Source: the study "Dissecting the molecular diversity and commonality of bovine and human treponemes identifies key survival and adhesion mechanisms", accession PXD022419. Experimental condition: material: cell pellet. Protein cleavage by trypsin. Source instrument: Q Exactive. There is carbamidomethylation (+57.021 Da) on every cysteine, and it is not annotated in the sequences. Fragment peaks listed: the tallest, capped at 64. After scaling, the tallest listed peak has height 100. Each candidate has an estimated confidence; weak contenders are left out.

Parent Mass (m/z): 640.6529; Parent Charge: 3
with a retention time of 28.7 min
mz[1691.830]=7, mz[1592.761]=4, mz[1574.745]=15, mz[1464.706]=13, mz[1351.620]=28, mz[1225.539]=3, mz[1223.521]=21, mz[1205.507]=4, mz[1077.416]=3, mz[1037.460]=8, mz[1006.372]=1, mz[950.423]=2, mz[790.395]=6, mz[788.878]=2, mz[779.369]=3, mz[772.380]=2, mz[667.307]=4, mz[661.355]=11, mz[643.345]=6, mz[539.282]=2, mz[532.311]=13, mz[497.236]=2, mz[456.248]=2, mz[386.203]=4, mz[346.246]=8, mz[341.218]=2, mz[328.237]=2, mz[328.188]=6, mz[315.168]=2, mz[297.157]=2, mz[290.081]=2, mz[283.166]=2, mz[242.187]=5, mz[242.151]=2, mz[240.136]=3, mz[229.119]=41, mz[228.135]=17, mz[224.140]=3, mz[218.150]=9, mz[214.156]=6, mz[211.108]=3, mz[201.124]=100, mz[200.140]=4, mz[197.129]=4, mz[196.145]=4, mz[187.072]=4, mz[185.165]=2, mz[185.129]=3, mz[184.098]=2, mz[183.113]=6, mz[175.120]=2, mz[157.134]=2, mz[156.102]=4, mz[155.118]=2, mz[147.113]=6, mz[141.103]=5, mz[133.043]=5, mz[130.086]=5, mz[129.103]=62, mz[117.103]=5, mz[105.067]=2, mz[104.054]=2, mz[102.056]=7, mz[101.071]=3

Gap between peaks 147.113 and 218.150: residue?
They sit 71.037 apart, and that matches alanine (A) (residue mass 71.037).

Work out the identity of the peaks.
a2: 201.124
y1-H2O: 129.103
b2: 229.119
y12: 1351.620
y11: 1223.521
int. VQ: 228.135
y14-H2O: 1574.745
y13: 1464.706
y5: 532.311
y6: 661.355
y2: 218.150
y9: 1037.460
y3: 346.246
E immonium: 102.056
y15: 1691.830
y6-H2O: 643.345
y1: 147.113
b3: 328.188
int. QL-CO: 214.156
y7: 790.395
C(cam) immonium: 133.043
int. LK: 242.187
y1-NH3: 130.086
int. GEKA: 386.203
y14: 1592.761
y12-H2O²⁺: 667.307
y11-H2O: 1205.507
int. GE: 187.072
y2-H2O: 200.140
Q immonium: 101.071
b2-H2O: 211.108
y8: 950.423
int. LVQ: 341.218
int. KGE-H2O: 297.157
int. QL: 242.151
b4: 456.248
int. KGE: 315.168
y7-H2O: 772.380
y3-H2O: 328.237
int. CE: 290.081

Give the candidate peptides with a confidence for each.
DLVQLKGESCEEGEKAK - 99%

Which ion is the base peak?
m/z 201.124 is a2: the first 2 residues (DL), charge 1+, minus CO.

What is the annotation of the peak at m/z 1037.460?
m/z 1037.460 is y9: the last 9 residues (SCEEGEKAK), charge 1+.